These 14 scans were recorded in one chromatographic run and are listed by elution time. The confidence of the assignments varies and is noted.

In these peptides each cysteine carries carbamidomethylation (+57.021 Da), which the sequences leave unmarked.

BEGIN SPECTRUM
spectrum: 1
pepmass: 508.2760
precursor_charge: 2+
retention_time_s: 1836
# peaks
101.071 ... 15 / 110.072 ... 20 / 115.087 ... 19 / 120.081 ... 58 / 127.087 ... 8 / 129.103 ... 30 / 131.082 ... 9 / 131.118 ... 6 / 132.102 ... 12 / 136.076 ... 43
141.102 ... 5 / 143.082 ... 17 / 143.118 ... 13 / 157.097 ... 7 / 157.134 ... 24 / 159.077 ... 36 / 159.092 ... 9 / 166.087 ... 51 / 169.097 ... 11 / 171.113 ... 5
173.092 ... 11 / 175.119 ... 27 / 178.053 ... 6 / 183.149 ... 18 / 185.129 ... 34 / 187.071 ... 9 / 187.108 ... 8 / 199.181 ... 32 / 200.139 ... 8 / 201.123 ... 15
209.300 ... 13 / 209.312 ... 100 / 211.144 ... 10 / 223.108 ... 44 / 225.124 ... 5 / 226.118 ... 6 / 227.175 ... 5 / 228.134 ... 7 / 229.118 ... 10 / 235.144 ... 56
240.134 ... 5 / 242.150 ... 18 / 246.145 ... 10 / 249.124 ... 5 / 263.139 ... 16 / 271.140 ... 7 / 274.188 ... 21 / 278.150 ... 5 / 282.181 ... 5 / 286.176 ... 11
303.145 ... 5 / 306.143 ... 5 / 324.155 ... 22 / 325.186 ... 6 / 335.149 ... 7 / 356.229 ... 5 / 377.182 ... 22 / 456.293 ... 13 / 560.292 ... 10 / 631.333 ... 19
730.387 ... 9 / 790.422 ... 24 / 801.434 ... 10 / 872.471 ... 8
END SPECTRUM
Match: AAAGLAAWQR selected as M+1, 0.70; alternatively anything else, 0.30
Peak annotations: 101.071 is imm(Q); 115.087 is a2; 143.082 is b2; 159.092 is imm(W); 175.119 is y1; 271.140 is b4; 560.292 is y4; 631.333 is y5; 801.434 is y7; 872.471 is y8

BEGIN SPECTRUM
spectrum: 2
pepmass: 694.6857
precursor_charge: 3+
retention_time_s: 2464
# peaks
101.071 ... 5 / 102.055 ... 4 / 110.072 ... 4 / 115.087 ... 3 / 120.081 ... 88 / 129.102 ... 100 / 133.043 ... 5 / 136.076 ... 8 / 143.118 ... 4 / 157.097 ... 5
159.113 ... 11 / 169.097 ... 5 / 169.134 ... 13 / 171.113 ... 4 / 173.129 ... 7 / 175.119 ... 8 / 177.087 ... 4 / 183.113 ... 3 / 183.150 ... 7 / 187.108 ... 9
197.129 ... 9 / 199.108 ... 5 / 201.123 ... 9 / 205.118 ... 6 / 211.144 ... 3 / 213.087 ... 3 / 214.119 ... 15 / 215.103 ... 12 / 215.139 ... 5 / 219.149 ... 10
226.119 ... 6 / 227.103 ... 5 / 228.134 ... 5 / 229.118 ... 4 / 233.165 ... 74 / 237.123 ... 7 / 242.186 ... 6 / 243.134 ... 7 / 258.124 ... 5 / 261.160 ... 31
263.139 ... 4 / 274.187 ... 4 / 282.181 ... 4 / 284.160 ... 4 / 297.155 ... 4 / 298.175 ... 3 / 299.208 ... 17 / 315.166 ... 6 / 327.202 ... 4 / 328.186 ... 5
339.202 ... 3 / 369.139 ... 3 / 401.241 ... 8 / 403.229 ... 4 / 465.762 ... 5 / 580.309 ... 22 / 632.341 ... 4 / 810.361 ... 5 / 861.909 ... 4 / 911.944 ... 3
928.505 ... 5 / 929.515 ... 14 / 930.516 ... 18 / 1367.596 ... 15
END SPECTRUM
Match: LFVGGLKPETTEDDLREY, 0.70; alternatively anything else, 0.30
Peak annotations: 102.055 is imm(E); 120.081 is imm(F); 136.076 is imm(Y); 214.119 is int(VGG); 228.134 is int(GGL); 233.165 is a2; 261.160 is b2; 299.208 is int(GLK); 327.202 is int(VGGL); 580.309 is y4; 810.361 is y6; 861.909 is y15^2; 1367.596 is y11

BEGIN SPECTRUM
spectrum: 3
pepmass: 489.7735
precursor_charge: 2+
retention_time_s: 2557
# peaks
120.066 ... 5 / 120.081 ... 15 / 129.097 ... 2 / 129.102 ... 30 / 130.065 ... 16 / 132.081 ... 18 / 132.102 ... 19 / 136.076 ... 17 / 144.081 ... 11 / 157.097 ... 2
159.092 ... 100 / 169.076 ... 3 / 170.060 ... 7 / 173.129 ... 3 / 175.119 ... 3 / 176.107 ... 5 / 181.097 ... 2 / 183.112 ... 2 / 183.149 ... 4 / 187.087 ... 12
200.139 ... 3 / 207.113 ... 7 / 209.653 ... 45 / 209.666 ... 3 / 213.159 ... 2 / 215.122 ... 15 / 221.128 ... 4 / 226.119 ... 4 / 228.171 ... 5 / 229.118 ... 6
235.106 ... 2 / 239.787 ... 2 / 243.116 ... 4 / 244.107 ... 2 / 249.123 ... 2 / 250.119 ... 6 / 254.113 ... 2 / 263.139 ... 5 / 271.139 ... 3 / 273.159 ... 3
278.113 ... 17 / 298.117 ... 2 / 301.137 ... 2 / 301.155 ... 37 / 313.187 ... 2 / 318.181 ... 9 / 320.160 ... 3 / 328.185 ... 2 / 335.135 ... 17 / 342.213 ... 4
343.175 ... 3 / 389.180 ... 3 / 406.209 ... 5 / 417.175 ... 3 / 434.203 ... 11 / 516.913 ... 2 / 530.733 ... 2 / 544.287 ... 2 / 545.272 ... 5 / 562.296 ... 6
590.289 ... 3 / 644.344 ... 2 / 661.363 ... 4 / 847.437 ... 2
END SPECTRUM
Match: VKNYGVWL, 0.65; alternatively anything else, 0.35
Peak annotations: 132.102 is y1; 136.076 is imm(Y); 159.092 is imm(W); 228.171 is b2; 318.181 is y2; 320.160 is int(YGV); 335.135 is int(NYG); 342.213 is b3; 343.175 is int(GVW); 406.209 is int(KNY); 434.203 is int(NYGV); 544.287 is b5-18; 545.272 is b5-17; 562.296 is b5; 644.344 is b6-17; 661.363 is b6; 847.437 is b7

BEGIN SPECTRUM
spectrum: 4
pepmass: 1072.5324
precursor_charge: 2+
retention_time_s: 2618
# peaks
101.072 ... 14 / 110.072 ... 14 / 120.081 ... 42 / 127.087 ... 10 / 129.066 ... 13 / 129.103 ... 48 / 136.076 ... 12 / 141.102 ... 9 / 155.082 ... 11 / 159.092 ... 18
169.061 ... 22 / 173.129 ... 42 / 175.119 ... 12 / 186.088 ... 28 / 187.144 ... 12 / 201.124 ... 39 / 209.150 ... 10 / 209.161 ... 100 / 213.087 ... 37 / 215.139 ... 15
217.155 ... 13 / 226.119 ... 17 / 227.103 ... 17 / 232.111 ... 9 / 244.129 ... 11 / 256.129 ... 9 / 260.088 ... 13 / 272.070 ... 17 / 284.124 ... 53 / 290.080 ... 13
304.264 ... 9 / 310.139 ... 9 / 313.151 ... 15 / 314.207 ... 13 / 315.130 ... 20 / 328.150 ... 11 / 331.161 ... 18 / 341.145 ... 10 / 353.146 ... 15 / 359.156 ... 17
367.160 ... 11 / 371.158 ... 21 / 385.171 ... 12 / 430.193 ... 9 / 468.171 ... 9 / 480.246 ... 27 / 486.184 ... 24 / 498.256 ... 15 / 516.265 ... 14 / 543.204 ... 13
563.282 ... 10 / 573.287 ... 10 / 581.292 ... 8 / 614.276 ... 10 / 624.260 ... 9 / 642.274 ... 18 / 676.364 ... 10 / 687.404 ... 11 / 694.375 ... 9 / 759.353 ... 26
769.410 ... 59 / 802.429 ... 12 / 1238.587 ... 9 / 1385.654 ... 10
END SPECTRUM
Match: GQECVDTGSSIKIPVGPETLG, 0.80; alternatively anything else, 0.20
Peak annotations: 101.072 is imm(Q); 169.061 is b2-17; 186.088 is b2; 315.130 is b3; 498.256 is y5-18; 516.265 is y5; 573.287 is y6; 769.410 is y8

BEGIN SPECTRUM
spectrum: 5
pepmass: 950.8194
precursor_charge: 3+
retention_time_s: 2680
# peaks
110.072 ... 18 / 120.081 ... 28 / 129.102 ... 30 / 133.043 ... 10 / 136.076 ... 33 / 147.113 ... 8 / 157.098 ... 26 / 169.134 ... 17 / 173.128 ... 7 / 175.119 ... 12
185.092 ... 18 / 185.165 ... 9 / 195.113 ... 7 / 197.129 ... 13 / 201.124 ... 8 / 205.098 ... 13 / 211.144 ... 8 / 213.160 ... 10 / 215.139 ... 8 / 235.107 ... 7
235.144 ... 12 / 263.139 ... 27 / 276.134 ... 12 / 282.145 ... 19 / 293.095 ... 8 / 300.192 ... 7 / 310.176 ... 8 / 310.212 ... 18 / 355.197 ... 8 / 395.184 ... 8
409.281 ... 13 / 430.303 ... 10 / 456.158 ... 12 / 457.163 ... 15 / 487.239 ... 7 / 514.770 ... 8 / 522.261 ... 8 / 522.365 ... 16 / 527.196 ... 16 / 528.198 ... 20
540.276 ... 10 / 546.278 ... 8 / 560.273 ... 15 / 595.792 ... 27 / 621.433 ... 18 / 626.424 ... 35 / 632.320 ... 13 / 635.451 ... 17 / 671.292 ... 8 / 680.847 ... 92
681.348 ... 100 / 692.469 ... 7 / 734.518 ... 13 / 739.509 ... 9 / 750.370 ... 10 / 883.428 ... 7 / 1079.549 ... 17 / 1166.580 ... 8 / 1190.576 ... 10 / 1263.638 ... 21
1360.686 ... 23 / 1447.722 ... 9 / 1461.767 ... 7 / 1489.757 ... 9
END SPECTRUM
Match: FGAPFRPSCVALVSPPSPVTSAAYSQR selected as M+1, 0.90
Peak annotations: 120.081 is imm(F); 133.043 is imm(C(cam)); 136.076 is imm(Y); 175.119 is y1; 205.098 is b2; 276.134 is b3; 282.145 is int(SPP); 300.192 is int(LVS); 540.276 is y10^2; 560.273 is b10^2; 595.792 is b11^2; 632.320 is y12^2; 680.847 is y13^2; 681.348 is y13^2 13C; 883.428 is y8; 1079.549 is y10; 1166.580 is y11; 1190.576 is b11; 1263.638 is y12; 1360.686 is y13; 1447.722 is y14; 1461.767 is a14; 1489.757 is b14

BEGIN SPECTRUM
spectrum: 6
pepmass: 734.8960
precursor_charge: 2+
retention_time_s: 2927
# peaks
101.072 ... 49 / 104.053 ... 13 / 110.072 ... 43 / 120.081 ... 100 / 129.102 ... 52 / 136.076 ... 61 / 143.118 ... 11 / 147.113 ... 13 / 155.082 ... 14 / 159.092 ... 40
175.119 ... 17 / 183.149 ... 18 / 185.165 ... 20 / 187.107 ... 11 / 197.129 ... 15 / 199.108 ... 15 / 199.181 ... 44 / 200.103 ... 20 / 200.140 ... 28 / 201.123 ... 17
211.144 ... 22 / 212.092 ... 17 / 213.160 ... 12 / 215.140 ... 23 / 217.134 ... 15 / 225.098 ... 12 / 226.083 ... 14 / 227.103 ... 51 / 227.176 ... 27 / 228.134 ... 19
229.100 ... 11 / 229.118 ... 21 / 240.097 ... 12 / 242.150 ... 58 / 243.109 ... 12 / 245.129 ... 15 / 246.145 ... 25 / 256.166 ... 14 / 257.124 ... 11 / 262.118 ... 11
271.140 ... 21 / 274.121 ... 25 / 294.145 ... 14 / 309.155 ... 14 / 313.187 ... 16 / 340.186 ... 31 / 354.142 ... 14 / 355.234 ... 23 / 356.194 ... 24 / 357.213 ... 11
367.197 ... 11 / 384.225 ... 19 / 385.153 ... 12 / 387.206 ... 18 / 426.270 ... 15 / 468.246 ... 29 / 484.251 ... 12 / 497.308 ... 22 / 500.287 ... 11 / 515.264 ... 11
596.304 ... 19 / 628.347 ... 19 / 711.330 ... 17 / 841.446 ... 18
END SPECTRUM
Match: LLQAAMPELQQNI, 0.85; alternatively anything else, 0.15
Peak annotations: 101.072 is imm(Q); 104.053 is imm(M); 199.181 is a2; 227.176 is b2; 228.134 is y2-18; 229.118 is y2-17; 246.145 is y2; 355.234 is b3; 356.194 is y3-18; 426.270 is b4; 484.251 is y4-18; 497.308 is b5; 628.347 is b6; 841.446 is y7

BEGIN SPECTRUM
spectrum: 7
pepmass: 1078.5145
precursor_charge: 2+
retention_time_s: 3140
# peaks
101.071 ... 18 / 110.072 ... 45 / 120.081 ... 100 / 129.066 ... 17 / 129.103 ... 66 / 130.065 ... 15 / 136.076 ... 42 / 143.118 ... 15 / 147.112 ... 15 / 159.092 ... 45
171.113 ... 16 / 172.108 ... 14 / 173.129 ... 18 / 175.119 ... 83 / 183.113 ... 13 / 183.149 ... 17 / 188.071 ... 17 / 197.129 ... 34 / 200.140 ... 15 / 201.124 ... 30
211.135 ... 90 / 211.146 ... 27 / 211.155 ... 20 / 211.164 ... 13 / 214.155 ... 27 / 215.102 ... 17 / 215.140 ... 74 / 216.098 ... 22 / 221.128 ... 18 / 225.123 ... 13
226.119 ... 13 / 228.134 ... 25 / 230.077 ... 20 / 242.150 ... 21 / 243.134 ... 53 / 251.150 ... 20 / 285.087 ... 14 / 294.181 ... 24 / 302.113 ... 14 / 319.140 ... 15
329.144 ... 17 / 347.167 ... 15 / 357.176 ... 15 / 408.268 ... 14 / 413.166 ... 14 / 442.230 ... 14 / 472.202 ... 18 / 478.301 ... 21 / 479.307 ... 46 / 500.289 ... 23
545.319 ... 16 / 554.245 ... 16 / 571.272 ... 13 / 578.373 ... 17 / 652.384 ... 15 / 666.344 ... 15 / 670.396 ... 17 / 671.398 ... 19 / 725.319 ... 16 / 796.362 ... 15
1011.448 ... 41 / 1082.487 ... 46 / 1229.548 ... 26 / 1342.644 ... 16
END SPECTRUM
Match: EIVDNLELFAGSAATNYGDR selected as M+1, 0.90
Peak annotations: 120.081 is imm(F); 136.076 is imm(Y); 175.119 is y1; 215.140 is a2; 216.098 is int(AGS); 225.123 is b2-18; 243.134 is b2; 329.144 is int(VDN); 347.167 is y3; 357.176 is int(NLE); 442.230 is int(IVDN); 472.202 is int(DNLE); 554.245 is b5-17; 571.272 is b5; 666.344 is b6-18; 725.319 is y6; 796.362 is y7; 1011.448 is y10; 1082.487 is y11; 1229.548 is y12; 1342.644 is y13

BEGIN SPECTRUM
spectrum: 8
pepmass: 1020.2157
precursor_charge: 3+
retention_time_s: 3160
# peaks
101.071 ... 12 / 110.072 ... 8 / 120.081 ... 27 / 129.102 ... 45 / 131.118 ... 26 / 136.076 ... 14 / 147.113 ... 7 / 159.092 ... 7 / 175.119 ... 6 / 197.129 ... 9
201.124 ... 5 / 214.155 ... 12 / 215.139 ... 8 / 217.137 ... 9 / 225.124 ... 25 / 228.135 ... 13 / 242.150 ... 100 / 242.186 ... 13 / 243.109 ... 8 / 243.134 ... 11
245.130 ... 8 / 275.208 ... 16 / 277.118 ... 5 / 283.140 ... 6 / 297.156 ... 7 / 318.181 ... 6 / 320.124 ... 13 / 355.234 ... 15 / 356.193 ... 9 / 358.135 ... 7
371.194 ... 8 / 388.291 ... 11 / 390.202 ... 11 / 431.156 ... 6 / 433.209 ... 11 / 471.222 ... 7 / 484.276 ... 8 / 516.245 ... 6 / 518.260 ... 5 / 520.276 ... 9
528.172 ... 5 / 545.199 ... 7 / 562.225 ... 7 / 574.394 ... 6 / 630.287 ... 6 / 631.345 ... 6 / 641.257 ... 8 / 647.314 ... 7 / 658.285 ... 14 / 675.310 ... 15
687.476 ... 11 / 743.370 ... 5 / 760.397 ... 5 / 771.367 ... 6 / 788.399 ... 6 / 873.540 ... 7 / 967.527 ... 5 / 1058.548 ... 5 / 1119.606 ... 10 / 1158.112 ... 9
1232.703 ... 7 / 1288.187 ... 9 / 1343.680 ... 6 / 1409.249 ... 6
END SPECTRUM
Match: IQIEFLGESREPANIQLMDADLSVLKK selected as M+1, 0.75; alternatively IQIEFLGESREPAN[Deamidated]IQLMDADLSVLKK, 0.10; alternatively anything else, 0.15
The 1 Da shift has two readings: isotope or deamidation.
Peak annotations for the leading candidate: 101.071 is imm(Q); 120.081 is imm(F); 129.102 is y1-18; 147.113 is y1; 214.155 is a2; 225.124 is b2-17; 242.150 is b2; 275.208 is y2; 283.140 is int(PAN); 318.181 is int(FLG); 355.234 is b3; 356.193 is int(NIQ); 371.194 is int(QIE); 388.291 is y3; 390.202 is int(IEF); 484.276 is b4; 518.260 is int(QIEF); 574.394 is y5; 631.345 is b5; 687.476 is y6; 873.540 is y8; 1119.606 is y10; 1232.703 is y11; 1343.680 is y24-17^2

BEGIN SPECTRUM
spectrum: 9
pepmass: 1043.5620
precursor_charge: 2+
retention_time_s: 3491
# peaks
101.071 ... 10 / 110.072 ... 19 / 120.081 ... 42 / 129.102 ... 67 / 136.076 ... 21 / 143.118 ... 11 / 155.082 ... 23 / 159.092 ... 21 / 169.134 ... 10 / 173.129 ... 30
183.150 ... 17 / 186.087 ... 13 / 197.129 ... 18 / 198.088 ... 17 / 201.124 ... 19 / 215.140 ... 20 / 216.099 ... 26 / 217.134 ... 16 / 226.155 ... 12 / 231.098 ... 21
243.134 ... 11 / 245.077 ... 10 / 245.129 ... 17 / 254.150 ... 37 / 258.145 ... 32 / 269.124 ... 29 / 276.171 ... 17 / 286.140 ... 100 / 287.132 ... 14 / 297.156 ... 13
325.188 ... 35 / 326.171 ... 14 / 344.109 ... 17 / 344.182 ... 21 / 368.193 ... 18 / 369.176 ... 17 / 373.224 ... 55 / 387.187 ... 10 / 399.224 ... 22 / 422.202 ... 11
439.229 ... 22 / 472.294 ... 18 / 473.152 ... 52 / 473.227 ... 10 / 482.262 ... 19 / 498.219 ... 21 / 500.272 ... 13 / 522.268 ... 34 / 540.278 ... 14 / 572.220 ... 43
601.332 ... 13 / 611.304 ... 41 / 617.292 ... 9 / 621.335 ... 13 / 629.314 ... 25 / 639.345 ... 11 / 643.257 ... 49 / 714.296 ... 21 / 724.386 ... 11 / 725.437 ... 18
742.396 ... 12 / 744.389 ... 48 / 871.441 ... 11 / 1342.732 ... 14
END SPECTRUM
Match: DGLLTEIEPFKVPGVANTVS, 0.90
Peak annotations: 120.081 is imm(F); 254.150 is int(VPG); 258.145 is a3; 286.140 is b3; 325.188 is int(PGVA); 326.171 is int(LTE-18); 344.182 is int(LTE); 373.224 is int(PFK); 399.224 is b4; 439.229 is int(PGVAN); 472.294 is int(PFKV); 473.227 is int(TEIE); 482.262 is b5-18; 500.272 is b5; 540.278 is int(PGVANT); 611.304 is b6-18; 629.314 is b6; 724.386 is b7-18; 742.396 is b7; 744.389 is y8; 871.441 is b8; 1342.732 is b12

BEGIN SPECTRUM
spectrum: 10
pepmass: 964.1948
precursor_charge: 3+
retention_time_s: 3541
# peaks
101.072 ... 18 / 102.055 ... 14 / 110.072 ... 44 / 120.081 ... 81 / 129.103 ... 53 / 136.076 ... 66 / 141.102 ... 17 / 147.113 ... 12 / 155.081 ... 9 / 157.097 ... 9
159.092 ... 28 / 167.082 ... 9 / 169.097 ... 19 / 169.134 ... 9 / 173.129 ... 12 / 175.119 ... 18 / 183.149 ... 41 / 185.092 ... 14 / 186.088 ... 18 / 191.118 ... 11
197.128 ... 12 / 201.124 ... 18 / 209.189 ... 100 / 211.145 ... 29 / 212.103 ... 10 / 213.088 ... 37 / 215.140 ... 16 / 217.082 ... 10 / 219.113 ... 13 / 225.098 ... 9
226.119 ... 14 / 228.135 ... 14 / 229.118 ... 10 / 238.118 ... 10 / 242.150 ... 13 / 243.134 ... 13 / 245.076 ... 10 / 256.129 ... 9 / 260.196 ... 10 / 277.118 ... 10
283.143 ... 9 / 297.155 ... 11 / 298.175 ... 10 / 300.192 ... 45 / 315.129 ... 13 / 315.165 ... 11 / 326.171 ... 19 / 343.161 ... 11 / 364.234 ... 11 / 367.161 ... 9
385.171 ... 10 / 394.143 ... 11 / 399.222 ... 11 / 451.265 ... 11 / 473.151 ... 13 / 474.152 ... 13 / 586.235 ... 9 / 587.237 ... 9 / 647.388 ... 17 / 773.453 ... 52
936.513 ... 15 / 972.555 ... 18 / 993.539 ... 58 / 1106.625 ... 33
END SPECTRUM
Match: IIHSPVPDIPASELNSLLGYPSLTLSR selected as M+1, 0.85; alternatively anything else, 0.15
Peak annotations: 102.055 is imm(E); 110.072 is imm(H); 136.076 is imm(Y); 175.119 is y1; 238.118 is int(PAS-18); 256.129 is int(PAS); 297.155 is int(LNS-18); 298.175 is int(PSL); 315.165 is int(LNS); 326.171 is int(PDI); 364.234 is b3; 385.171 is int(PASE); 399.222 is int(PSLT); 451.265 is b4; 647.388 is b6; 773.453 is y7; 936.513 is y8; 972.555 is b9; 993.539 is y9; 1106.625 is y10

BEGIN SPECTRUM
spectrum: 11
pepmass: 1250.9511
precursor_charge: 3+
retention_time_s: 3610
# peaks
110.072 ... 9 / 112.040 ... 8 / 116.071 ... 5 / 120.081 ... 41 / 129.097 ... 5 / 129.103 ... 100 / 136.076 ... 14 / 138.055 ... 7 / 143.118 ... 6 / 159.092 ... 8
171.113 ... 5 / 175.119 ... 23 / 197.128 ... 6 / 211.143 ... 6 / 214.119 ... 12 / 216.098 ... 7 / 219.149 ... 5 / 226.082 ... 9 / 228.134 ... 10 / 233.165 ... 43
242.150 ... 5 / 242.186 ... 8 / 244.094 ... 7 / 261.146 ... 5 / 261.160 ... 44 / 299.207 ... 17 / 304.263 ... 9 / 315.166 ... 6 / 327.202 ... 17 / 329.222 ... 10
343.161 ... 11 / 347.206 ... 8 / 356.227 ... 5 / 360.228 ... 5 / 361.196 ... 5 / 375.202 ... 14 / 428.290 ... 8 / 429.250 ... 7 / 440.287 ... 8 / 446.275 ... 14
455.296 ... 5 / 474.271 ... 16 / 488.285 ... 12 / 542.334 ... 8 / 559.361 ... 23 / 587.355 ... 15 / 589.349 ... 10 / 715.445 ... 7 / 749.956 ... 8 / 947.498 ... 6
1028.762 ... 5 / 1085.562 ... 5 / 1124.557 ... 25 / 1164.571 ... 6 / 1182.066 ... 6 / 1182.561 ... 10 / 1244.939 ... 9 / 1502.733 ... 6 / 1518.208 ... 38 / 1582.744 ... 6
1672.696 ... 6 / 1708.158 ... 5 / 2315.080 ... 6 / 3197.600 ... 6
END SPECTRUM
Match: LFVGGLKPETTEDDLREYFGSYGEVASAEIAVMR selected as M+1, 0.90
Peak annotations: 120.081 is imm(F); 136.076 is imm(Y); 175.119 is y1; 214.119 is int(VGG); 228.134 is int(GGL); 233.165 is a2; 261.160 is b2; 299.207 is int(GLK); 327.202 is int(VGGL); 356.227 is int(GGLK); 360.228 is b3; 446.275 is a5; 474.271 is b5; 559.361 is a6; 587.355 is b6; 589.349 is y5; 715.445 is b7; 947.498 is y9; 1124.557 is y20^2; 1182.066 is y21^2; 1182.561 is y21^2 13C; 1244.939 is parent-17^3; 1502.733 is b14; 1518.208 is y27^2

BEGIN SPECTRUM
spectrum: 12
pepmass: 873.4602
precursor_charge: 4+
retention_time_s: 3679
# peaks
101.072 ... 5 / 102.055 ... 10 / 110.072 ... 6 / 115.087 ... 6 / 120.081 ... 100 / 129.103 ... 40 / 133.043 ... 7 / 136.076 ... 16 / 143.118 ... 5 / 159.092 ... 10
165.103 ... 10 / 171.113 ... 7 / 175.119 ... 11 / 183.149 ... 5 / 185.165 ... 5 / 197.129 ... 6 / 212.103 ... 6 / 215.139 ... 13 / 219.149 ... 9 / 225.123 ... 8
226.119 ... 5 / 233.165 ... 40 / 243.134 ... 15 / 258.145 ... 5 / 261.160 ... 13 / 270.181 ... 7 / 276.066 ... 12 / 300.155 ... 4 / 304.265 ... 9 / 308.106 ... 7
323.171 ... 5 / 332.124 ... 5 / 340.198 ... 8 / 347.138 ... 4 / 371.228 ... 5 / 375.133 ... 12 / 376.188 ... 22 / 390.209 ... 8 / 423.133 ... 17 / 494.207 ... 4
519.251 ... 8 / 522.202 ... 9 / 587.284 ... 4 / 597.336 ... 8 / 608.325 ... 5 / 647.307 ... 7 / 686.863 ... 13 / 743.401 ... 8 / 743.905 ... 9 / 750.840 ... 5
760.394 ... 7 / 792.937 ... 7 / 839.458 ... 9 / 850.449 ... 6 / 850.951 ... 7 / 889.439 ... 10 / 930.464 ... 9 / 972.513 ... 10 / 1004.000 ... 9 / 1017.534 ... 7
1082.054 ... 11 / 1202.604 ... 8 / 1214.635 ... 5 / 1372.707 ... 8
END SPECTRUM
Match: LFDPNKTGVIELGVFCDVLGLNAKEIQEQSR selected as M+1, 0.99
Peak annotations: 101.072 is imm(Q); 102.055 is imm(E); 120.081 is imm(F); 133.043 is imm(C(cam)); 143.118 is int(LG-28); 171.113 is int(LG); 175.119 is y1; 212.103 is int(PN); 215.139 is int(IE-28); 225.123 is int(IE-18); 233.165 is a2; 243.134 is int(IE); 258.145 is int(KE); 261.160 is b2; 270.181 is int(GVI); 276.066 is int(CD); 300.155 is int(ELG); 308.106 is int(FC); 340.198 is int(PNK); 371.228 is int(KEI); 375.133 is int(CDV); 376.188 is b3; 390.209 is y3; 423.133 is int(FCD); 519.251 is y4; 522.202 is int(VFCD); 587.284 is b5; 597.336 is int(PNKTGV); 647.307 is y5; 686.863 is y12^2; 743.401 is y13^2; 743.905 is y13^2 13C; 760.394 is y6; 792.937 is y14^2; 850.449 is y15^2; 850.951 is y15^2 13C; 889.439 is y7; 930.464 is y16^2; 972.513 is b9; 1004.000 is y17^2; 1017.534 is y8; 1082.054 is y19^2; 1202.604 is y10; 1214.635 is b11; 1372.707 is y12

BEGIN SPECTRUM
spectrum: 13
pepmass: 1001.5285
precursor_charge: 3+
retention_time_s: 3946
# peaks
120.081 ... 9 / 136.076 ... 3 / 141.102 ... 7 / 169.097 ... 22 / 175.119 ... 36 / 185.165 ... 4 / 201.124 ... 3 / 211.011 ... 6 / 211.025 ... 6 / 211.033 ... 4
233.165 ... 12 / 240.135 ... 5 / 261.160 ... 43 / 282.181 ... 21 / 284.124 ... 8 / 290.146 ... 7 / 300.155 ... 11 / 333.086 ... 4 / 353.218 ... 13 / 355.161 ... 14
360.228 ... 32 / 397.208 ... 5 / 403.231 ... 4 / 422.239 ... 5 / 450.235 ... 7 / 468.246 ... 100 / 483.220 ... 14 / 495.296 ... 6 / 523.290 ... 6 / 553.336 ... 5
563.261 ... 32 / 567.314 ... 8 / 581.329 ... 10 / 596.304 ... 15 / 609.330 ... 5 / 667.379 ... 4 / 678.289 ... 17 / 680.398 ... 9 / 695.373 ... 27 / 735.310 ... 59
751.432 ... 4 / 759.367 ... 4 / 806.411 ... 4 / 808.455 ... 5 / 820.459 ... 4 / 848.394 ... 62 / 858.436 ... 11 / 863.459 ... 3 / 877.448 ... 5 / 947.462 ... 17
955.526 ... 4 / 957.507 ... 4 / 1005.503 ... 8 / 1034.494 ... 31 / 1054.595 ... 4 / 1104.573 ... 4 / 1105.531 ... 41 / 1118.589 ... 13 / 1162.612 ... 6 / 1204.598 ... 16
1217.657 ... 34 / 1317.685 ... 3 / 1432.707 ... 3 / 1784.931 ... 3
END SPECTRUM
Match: IFVYPGEAQLVPALADLVASVIGDCLDR selected as M+1, 0.99
Peak annotations: 120.081 is imm(F); 136.076 is imm(Y); 141.102 is int(PA-28); 169.097 is int(PA); 175.119 is y1; 233.165 is a2; 261.160 is b2; 282.181 is int(PAL); 284.124 is int(PGE); 290.146 is y2; 300.155 is int(LAD); 333.086 is int(GDC); 353.218 is int(PALA); 355.161 is int(PGEA); 360.228 is b3; 403.231 is y3; 468.246 is int(PALAD); 483.220 is int(PGEAQ); 495.296 is a4; 523.290 is b4; 563.261 is y4; 581.329 is int(PALADL); 596.304 is int(PGEAQL); 678.289 is y5; 735.310 is y6; 806.411 is b7; 848.394 is y7; 877.448 is b8; 947.462 is y8; 1005.503 is b9; 1034.494 is y9; 1105.531 is y10; 1118.589 is b10; 1204.598 is y11; 1217.657 is b11; 1317.685 is y12; 1432.707 is y13; 1784.931 is y17

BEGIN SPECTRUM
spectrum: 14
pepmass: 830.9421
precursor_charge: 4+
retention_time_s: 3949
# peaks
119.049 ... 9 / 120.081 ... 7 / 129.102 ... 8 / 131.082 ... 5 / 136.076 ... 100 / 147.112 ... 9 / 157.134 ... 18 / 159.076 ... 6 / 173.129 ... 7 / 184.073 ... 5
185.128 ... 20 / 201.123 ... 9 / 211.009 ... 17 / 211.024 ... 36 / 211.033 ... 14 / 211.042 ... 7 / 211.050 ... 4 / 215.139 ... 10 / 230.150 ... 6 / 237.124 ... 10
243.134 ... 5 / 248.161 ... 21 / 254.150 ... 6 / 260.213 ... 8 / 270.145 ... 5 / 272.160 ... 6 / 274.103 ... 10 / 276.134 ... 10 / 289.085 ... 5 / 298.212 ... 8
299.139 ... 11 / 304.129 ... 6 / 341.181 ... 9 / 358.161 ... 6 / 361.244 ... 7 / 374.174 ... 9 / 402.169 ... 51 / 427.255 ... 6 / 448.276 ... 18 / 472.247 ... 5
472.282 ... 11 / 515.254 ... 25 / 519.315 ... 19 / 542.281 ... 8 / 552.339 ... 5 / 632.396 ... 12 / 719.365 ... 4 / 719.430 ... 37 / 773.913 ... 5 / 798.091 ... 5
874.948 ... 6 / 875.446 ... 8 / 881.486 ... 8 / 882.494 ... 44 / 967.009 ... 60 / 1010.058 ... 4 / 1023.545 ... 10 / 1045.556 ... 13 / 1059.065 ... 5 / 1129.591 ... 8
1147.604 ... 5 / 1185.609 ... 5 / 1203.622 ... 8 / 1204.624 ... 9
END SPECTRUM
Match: LAIEDLMKRVFETLTGDLAGTYYSLASLTK selected as M+1, 0.99
Peak annotations: 120.081 is imm(F); 129.102 is y1-18; 131.082 is int(TG-28); 136.076 is imm(Y); 147.112 is y1; 157.134 is a2; 159.076 is int(TG); 173.129 is int(SL-28); 185.128 is b2; 201.123 is int(SL); 215.139 is int(TL); 230.150 is y2-18; 243.134 is int(IE); 248.161 is y2; 254.150 is int(LTG-18); 272.160 is int(LTG); 274.103 is int(TGD); 298.212 is b3; 358.161 is int(IED); 361.244 is y3; 427.255 is b4; 448.276 is y4; 519.315 is y5; 542.281 is b5; 632.396 is y6; 719.430 is y7; 773.913 is b13^2; 882.494 is y8; 967.009 is b17^2; 1023.545 is b18^2; 1045.556 is y9; 1059.065 is b19^2; 1185.609 is y11-18; 1203.622 is y11; 1204.624 is y11 13C

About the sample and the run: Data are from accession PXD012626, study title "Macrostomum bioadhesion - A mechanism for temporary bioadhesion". Sample organism: Macrostomum lignano. Conditions of this sample: strain: DV1. Proteins were digested with trypsin. Acquisition details: instrument Q Exactive, fragmentation HCD.